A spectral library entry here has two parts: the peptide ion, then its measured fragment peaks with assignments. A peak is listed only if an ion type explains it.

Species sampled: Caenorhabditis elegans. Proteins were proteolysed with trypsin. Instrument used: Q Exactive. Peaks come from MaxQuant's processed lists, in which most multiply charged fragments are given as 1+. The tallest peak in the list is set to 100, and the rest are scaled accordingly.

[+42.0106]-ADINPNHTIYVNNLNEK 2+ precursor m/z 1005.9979
147.112   64 <y1>
276.153   43 <y2>
314.173   60 <a3>
342.166   100 <b3>
373.173   39 <y3-NH3>
390.195   55 <y3>
731.368   81 <y6>
804.358   55 <b7>
993.490   61 <y8>
997.476   41 <p-NH3^2+>
1181.552   43 <b10>
1207.624   73 <y10>
1555.791   49 <y13>
How sure: 0.99